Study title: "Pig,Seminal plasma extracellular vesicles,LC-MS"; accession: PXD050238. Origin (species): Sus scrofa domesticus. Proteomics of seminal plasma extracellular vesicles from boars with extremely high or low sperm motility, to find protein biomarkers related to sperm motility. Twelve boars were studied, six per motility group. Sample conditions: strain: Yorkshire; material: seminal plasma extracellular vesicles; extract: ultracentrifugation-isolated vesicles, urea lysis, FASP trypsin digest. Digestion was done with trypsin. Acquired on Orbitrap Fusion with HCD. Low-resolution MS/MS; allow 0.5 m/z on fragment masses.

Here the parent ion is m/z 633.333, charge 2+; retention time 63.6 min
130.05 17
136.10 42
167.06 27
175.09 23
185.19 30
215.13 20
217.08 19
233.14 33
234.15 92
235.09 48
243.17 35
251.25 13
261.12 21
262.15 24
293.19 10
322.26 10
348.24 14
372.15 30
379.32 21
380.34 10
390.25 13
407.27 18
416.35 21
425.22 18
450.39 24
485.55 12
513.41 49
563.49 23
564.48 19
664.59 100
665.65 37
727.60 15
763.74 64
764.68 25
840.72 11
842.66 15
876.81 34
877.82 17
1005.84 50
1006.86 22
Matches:
1) EMELVTLAGFR: 0.99
PTMs: none
Chemical formula: C56H92N14O17S
Monoisotopic mass: 1264.6486 Da
Bonds covered: 9 of 10
Stretches of unproven order: E1-M2
Fragment annotation: y6+ 664.59, y7+ 763.74, y9+ 1005.84, y6+ isotope 665.65, b2-H2O+ 243.17, y8+ 876.81, a2+ 233.14, b3-H2O+ 372.15, y7+ isotope 764.68, y4+ 450.39, y1+ 175.09, y5+ 563.49, y9+ isotope 1006.86, y3+ 379.32, b2+ 261.12, y8+ isotope 877.82, b3+ 390.25, y2+ 322.26